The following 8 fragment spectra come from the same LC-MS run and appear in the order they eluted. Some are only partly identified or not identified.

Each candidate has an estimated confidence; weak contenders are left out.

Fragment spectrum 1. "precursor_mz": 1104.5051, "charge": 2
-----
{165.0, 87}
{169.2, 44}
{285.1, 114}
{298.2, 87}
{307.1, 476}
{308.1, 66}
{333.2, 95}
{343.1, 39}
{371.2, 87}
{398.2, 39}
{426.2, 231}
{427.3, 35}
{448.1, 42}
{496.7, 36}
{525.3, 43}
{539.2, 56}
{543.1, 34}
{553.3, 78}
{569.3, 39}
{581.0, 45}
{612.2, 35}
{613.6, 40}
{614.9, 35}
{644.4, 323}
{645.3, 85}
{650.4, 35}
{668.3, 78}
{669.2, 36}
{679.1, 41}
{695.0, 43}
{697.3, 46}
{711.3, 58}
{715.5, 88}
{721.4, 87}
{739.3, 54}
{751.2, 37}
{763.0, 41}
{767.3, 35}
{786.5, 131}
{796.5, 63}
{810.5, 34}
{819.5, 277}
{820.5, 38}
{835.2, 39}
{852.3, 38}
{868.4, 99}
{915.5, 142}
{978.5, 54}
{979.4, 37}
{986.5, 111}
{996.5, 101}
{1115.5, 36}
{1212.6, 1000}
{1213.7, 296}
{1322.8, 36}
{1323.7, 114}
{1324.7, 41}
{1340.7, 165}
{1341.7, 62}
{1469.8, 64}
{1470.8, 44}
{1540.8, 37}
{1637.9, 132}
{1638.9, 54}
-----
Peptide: S[Dehydrated]ISDGEPAEQPEAEAAPVDASR
Match confidence: 30%
Competing matches: SISD[Dehydrated]GEPAEQPEAEAAPVDASR, 25%; SISDGE[Dehydrated]PAEQPEAEAAPVDASR, 20%; SIS[Dehydrated]DGEPAEQPEAEAAPVDASR, 10%
Localization is not certain.
Peak annotations (first sequence):
y3+ 333.2
b6-H2O+ 553.3
y6+ 644.4
y6+ isotope 645.3
b7-H2O+ 650.4
b7+ 668.3
b7+ isotope 669.2
a8+ 711.3
y7+ 715.5
b8-H2O+ 721.4
b8+ 739.3
y8+ 786.5
y16-H2O++ 810.5
y16++ 819.5
b9+ 868.4
y9+ 915.5
b10-H2O+ 978.5
y10+ 986.5
b10+ 996.5
y11+ 1115.5
y12+ 1212.6
y12+ isotope 1213.7
y13-NH3+ 1323.7
y13-NH3+ isotope 1324.7
y13+ 1340.7
y13+ isotope 1341.7
y14+ 1469.8
y14+ isotope 1470.8
y15+ 1540.8
y16+ 1637.9
y16+ isotope 1638.9

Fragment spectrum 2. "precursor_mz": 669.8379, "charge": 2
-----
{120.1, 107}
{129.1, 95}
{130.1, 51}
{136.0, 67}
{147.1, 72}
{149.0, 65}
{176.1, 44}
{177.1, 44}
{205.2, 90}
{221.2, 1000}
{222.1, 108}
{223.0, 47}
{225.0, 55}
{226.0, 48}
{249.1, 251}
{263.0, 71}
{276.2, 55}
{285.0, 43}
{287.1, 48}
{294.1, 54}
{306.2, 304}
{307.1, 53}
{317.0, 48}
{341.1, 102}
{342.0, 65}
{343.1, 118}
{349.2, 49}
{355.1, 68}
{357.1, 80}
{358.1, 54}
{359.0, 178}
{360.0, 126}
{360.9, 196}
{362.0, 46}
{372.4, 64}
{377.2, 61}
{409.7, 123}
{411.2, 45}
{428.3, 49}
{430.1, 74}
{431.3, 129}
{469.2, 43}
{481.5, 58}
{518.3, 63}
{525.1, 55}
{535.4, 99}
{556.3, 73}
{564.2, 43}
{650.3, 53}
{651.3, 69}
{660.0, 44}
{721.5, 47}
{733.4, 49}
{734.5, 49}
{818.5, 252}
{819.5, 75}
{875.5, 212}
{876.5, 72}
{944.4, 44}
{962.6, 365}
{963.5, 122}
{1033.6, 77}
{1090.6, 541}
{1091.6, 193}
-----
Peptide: TFGASGPADQLFK
Match confidence: 99%
Explained intensity: 61%
Termini: one end was not made by the enzyme
Peak annotations:
F immonium 120.1
y1-H2O+ 129.1
y1+ 147.1
a2+ 221.2
b2+ 249.1
y2-H2O+ 276.2
y2+ 294.1
b3+ 306.2
a4+ 349.2
b4+ 377.2
y7++ 409.7
y4-NH3+ 518.3
y4+ 535.4
y5+ 650.3
y6+ 721.5
y7+ 818.5
y7+ isotope 819.5
y8+ 875.5
y8+ isotope 876.5
y9-H2O+ 944.4
y9+ 962.6
y9+ isotope 963.5
y10+ 1033.6
y11+ 1090.6
y11+ isotope 1091.6

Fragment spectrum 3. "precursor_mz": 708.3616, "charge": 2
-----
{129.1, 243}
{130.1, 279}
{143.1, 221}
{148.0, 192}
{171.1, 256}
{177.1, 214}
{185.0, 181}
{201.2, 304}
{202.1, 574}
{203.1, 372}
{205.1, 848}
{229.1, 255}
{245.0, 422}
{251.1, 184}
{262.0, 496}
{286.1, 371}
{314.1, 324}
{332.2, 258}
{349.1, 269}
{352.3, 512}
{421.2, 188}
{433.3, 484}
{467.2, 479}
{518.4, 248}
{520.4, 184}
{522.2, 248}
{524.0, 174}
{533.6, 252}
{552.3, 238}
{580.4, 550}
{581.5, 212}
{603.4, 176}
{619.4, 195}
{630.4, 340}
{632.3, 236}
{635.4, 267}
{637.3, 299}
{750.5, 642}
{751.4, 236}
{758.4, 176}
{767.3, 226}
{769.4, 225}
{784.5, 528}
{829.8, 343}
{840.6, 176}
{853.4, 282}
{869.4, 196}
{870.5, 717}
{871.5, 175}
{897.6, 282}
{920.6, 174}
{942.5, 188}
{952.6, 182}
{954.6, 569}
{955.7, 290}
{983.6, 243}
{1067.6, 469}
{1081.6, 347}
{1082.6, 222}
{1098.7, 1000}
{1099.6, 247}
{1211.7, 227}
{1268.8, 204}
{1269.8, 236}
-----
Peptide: FGIDITHIGISNE
Match confidence: 99%
Explained intensity: 45%
Termini: one end was not made by the enzyme
Peak annotations:
y1-H2O+ 130.1
y1+ 148.0
a2+ 177.1
b2+ 205.1
y2+ 262.0
y3-NH3+ 332.2
y3+ 349.1
b4+ 433.3
a5+ 518.4
a6+ 619.4
y6+ 632.3
y7+ 769.4
b7+ 784.5
y8-NH3+ 853.4
y8+ 870.5
y8+ isotope 871.5
b8+ 897.6
b9+ 954.6
b9+ isotope 955.7
y9+ 983.6
b10+ 1067.6
y10+ 1098.7
y10+ isotope 1099.6
y11+ 1211.7
y12+ or b12+ 1268.8

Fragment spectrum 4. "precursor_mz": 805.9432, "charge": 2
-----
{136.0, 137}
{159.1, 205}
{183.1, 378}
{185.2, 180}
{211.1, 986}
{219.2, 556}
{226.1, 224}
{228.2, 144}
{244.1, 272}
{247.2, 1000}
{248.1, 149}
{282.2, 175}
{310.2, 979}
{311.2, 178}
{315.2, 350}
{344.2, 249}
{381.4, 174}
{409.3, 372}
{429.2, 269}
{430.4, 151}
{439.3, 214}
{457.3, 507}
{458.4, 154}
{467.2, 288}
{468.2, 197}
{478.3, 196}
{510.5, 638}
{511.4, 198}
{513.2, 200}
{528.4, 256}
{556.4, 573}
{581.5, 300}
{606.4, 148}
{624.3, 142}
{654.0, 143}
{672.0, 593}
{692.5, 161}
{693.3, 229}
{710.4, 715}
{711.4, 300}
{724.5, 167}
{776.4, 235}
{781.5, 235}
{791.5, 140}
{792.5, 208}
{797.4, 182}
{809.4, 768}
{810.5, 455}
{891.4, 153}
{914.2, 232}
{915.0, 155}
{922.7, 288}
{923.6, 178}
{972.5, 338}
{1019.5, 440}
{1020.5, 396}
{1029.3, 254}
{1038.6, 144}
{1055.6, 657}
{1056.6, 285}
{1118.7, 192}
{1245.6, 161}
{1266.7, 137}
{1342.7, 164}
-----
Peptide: VFPIVPAGAGLNEVID
Match confidence: 90%
Explained intensity: 28%
Termini: one end was not made by the enzyme
Peak annotations:
a2+ 219.2
y2+ or b2+ 247.2
b3+ 344.2
a4+ 429.2
b4-H2O+ 439.3
b4+ 457.3
b4+ isotope 458.4
a5+ 528.4
b5+ 556.4
b7+ 724.5
b8+ 781.5
b10-H2O+ 891.4
y11-NH3+ 1038.6
y11+ 1055.6
y11+ isotope 1056.6
b12-H2O+ 1118.7

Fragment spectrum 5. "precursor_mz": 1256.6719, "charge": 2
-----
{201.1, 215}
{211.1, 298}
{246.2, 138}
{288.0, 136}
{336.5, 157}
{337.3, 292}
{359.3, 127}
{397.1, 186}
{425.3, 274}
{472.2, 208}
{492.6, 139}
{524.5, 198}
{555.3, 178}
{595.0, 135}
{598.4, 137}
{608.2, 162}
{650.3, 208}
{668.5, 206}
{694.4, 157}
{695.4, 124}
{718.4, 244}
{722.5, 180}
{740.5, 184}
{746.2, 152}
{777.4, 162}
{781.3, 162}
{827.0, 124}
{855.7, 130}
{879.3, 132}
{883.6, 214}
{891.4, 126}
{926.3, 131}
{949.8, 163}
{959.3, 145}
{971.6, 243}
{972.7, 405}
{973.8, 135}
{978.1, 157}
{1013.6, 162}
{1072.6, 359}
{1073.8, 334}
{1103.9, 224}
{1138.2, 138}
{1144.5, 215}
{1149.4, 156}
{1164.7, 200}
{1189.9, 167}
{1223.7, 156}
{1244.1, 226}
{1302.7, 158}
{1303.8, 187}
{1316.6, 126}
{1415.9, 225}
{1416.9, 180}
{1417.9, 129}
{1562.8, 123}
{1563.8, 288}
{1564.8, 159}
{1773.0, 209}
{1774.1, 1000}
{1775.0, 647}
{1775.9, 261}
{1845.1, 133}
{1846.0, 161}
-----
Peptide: ALGPLSEAPIFIDDTPGVSITEIR picked at isotope +1
Match confidence: 90%
Explained intensity: 17%
Peak annotations:
b7+ 668.5
y6+ 718.4
b8-NH3+ 722.5
y9+ 971.6
y18-H2O++ 978.1
y10+ 1072.6
y12+ 1302.7
y13+ 1415.9
y13+ isotope 1416.9
y14+ 1562.8
y16+ 1773.0

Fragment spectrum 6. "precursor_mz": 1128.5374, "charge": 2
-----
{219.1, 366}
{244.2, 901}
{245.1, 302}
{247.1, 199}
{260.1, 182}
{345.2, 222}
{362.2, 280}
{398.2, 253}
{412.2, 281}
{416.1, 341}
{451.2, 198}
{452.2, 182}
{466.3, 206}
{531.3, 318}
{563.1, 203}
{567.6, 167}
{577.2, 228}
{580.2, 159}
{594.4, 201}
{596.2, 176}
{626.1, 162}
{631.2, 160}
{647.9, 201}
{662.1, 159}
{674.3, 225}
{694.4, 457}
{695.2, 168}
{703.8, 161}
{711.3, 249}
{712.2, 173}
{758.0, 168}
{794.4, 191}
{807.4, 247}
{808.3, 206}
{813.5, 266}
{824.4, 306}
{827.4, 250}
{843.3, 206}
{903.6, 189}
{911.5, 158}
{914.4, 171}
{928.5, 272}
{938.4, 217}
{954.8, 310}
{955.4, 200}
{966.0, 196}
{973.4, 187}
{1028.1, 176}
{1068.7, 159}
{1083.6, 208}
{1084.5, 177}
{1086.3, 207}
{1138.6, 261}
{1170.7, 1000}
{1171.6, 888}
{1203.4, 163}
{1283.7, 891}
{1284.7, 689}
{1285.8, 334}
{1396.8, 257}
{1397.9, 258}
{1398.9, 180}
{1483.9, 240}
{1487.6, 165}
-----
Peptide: VFDED[Dehydrated]GQSLLSEFIYDATPK
Match confidence: 50%
Competing matches: VFDE[Dehydrated]DGQSLLSEFIYDATPK, 30%
Localization is not certain.
Peak annotations (first sequence):
a2+ 219.1
y2+ 244.2
b2+ 247.1
y3+ 345.2
b3+ 362.2
y4+ 416.1
y5+ 531.3
y6+ 694.4
y7+ 807.4
b8-NH3+ 843.3
y8+ 954.8
b9-H2O+ 955.4
b9+ 973.4
b10-H2O+ 1068.7
y9+ 1083.6
y9+ isotope 1084.5
y10+ 1170.7
y10+ isotope 1171.6
y11+ 1283.7
y11+ isotope 1284.7
y12+ 1396.8
y12+ isotope 1397.9
y13+ 1483.9

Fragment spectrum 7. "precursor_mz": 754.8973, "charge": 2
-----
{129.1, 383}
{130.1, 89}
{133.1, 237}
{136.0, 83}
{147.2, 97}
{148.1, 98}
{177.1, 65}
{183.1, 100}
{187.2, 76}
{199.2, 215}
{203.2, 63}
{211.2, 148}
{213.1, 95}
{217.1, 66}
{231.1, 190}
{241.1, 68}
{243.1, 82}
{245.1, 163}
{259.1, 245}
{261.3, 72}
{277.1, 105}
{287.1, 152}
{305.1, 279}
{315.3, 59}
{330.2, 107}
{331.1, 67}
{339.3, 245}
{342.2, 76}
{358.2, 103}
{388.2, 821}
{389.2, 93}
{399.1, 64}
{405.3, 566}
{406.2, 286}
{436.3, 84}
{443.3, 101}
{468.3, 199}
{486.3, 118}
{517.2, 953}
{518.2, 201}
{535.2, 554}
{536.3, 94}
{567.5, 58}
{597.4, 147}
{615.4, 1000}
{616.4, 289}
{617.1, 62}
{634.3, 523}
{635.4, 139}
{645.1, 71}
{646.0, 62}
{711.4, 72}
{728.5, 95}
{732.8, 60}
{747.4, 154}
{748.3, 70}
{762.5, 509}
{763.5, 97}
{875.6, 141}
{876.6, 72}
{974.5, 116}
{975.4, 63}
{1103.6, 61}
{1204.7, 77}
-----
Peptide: [Formyl]-YITEVLFPIKEE
Match confidence: 90%
Explained intensity: 64%
Peak annotations:
Y immonium 136.0
y1+ 148.1
y2-H2O+ 259.1
y2+ or a2+ 277.1
b2-H2O+ 287.1
b2+ 305.1
b3-H2O+ 388.2
b3-H2O+ isotope 389.2
y3+ 405.3
b3+ 406.2
b4-H2O+ 517.2
b4-H2O+ isotope 518.2
b4+ 535.2
b4+ isotope 536.3
y5-H2O+ 597.4
y5+ 615.4
b5+ 634.3
b5+ isotope 635.4
b6+ 747.4
b6+ isotope 748.3
y6+ 762.5
y6+ isotope 763.5
y7+ 875.6
y7+ isotope 876.6
y8+ 974.5
y8+ isotope 975.4
y9+ 1103.6

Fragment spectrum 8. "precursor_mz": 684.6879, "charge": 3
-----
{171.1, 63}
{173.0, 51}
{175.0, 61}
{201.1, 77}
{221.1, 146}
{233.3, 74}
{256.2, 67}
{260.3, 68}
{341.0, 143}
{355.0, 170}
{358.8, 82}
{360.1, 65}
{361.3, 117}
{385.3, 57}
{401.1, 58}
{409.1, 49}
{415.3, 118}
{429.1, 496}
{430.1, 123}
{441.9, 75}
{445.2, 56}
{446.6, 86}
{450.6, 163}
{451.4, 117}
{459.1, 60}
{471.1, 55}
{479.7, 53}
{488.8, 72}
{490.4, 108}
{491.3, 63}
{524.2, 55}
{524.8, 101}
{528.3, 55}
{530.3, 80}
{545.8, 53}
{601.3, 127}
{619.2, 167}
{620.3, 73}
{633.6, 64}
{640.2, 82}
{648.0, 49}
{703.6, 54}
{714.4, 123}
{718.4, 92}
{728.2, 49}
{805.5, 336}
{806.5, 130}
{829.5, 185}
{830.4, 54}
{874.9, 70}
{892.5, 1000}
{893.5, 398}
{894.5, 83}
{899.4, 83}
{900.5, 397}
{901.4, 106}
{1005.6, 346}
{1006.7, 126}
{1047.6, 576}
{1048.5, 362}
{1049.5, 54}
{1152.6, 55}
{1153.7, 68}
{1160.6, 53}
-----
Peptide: KNSEAALN[Deamidated]AFISSVEETLK
Match confidence: 98%
Explained intensity: 62%
Peak annotations:
y2+ 260.3
y3+ 361.3
b8++ 415.3
b9++ 450.6
b4+ 459.1
y4+ 490.4
b5+ 530.3
b6+ 601.3
y5+ 619.2
y5+ isotope 620.3
b7+ 714.4
y6+ 718.4
y7+ 805.5
y7+ isotope 806.5
b8+ 829.5
b8+ isotope 830.4
y8+ 892.5
y8+ isotope 893.5
b9+ 900.5
b9+ isotope 901.4
y9+ 1005.6
y9+ isotope 1006.7
b10+ 1047.6
b10+ isotope 1048.5
y10+ 1152.6
b11+ 1160.6

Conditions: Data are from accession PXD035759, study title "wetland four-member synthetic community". Protease: trypsin. Recorded with HCD fragmentation (instrument: LTQ Orbitrap Elite). Low-resolution MS/MS; allow 0.5 m/z on fragment masses.